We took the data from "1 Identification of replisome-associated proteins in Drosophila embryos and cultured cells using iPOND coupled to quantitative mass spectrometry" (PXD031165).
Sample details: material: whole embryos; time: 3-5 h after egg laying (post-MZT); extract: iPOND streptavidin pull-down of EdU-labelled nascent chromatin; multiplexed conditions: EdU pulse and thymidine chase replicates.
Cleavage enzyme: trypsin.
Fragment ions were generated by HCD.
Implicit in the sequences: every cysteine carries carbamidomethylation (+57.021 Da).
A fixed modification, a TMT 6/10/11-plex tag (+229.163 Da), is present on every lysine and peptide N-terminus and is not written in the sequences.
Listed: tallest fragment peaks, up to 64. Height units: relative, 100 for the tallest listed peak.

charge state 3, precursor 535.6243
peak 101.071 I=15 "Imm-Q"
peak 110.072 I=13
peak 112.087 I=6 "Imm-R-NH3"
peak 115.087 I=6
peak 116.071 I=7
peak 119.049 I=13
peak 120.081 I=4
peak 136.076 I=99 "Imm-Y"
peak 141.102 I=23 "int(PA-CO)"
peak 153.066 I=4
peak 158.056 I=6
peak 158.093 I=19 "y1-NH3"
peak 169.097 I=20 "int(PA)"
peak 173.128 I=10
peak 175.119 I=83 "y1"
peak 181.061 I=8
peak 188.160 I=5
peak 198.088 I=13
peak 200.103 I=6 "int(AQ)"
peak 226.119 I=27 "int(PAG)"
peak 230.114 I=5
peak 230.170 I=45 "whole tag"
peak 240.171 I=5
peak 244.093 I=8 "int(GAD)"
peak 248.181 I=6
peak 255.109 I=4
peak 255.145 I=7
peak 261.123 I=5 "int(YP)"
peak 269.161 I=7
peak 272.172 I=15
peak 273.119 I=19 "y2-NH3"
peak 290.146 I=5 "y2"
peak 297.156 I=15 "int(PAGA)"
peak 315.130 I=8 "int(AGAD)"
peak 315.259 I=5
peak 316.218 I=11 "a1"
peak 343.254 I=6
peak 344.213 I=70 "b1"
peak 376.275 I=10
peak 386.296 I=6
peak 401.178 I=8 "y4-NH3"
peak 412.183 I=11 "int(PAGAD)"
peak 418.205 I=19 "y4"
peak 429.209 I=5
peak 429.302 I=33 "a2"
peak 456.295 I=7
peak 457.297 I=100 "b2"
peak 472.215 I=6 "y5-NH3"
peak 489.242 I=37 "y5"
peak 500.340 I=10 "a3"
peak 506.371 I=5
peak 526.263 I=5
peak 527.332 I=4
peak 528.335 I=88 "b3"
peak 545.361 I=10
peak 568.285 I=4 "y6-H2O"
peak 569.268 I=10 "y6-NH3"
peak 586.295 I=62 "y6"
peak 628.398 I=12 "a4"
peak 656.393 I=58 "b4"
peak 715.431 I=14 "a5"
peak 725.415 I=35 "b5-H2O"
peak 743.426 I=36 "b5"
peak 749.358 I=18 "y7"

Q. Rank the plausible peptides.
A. NLAQSIYPAGADR
Confidence in the match: 99%

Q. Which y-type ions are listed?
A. y1, y2, y4, y5, y6 and y7.

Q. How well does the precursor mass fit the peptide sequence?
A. Error in ppm: -0.6 (calculated m/z 535.6246).

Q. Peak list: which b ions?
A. b1, b2, b3, b4 and b5.

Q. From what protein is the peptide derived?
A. Probable 26S proteasome non-ATPase regulatory subunit 3 (Rpn3, P25161), residues 78 to 90 (not unique: other genes encoding it, 1).